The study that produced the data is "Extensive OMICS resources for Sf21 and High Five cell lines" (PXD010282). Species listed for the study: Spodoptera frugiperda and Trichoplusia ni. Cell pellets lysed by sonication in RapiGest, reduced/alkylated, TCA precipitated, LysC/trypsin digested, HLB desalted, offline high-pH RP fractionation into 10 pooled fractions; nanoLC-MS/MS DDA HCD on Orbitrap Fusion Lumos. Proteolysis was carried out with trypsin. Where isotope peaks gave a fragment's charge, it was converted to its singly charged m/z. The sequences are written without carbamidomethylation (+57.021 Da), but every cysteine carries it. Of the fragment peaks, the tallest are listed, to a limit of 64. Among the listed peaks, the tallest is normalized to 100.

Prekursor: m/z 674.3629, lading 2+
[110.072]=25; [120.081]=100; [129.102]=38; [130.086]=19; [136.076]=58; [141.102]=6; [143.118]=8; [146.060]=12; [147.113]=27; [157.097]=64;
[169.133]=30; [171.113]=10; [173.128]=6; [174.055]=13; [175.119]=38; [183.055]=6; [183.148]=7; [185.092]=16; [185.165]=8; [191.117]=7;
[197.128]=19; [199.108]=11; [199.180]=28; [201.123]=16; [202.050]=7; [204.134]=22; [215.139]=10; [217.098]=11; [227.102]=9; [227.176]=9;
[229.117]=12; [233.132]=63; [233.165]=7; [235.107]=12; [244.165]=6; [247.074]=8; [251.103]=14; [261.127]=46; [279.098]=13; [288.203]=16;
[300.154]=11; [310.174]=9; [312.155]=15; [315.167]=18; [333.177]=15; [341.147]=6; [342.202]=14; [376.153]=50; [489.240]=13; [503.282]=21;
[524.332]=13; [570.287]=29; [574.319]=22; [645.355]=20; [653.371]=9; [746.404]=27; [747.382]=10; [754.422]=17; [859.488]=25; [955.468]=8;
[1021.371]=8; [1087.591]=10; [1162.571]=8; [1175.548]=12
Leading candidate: M[Oxidation]LDLLTAAGLEGK (confidence 0.99)
Modified residues: oxidation on M1
Elemental formula: C58H102N14O20S
Calculated mass: 1346.7116 Da
Precursor error: -0.2 ppm
Cleavages seen: 10 of 12
Observed mass: 1346.711 Da
Residues the ladder does not order: M1-L2, G9-L10
Assignments: 147.113 -> y1; 204.134 -> y2; 333.177 -> y3; 503.282 -> y5; 574.319 -> y6; 645.355 -> y7; 746.404 -> y8; 859.488 -> y9; 1087.591 -> y11; 261.127 -> b2; 376.153 -> b3; 489.240 -> b4; 129.102 -> y1-H2O; 130.086 -> y1-NH3; 315.167 -> y3-H2O; 197.128 -> b2-CH4SO; 312.155 -> b3-CH4SO; 233.132 -> a2; 300.154 -> int. GLE; 342.202 -> int. LDL